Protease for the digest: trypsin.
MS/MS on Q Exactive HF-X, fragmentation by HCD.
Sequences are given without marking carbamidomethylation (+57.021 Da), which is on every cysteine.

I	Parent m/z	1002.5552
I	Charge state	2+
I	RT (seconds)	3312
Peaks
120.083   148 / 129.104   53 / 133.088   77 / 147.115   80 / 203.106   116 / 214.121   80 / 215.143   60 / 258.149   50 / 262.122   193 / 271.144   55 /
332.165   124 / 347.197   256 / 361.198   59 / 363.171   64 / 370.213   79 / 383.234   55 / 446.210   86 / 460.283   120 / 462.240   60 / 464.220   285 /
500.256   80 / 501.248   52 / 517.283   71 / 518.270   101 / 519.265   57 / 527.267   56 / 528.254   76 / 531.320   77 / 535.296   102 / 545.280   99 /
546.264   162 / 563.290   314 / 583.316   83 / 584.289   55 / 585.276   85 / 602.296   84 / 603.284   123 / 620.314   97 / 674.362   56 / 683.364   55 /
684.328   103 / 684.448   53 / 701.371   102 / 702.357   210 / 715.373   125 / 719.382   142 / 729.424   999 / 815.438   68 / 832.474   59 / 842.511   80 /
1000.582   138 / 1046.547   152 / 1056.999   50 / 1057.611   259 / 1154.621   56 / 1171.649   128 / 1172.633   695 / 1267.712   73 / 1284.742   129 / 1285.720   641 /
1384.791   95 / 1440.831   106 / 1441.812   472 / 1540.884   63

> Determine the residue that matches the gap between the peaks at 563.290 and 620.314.
The spacing of 57.024 matches glycine (G), whose residue mass is 57.021.

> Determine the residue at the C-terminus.
K, that is, lysine.

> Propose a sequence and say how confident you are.
  TTFNVGVIN(deam)GGTIPTAIAEK (0.98)

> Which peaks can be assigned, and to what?
729.424 → y7
1172.633 → y12
1285.720 → y13
1441.812 → y15
563.290 → b5
464.220 → b4
1057.611 → y11
347.197 → y3
702.357 → b7-NH3
262.122 → int FN
546.264 → b5-NH3
120.083 → imm F
719.382 → b7
1000.582 → y10
332.165 → b3-H2O
603.284 → b6-NH3
460.283 → y4
203.106 → b2
535.296 → a5
701.371 → b7-H2O
545.280 → b5-H2O
620.314 → b6
1384.791 → y14
446.210 → b4-H2O
583.316 → int PTAIAE
842.511 → y8
147.115 → y1
214.121 → int NV
370.213 → int NVGV
531.320 → y5
1267.712 → y13-H2O
815.438 → b8-NH3
363.171 → int TFN
1540.884 → y16
462.240 → int TFNV
215.143 → int TI
832.474 → b8
1154.621 → y12-H2O
271.144 → int NVG
383.234 → int IPTA
129.104 → y1-H2O
258.149 → y2-H2O

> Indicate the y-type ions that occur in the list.
y1, y3, y4, y5, y7, y8, y10, y11, y12, y13, y14, y15 and y16.

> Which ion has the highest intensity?
The m/z 729.424 peak is y7, meaning the last 7 residues (PTAIAEK), charge 1+.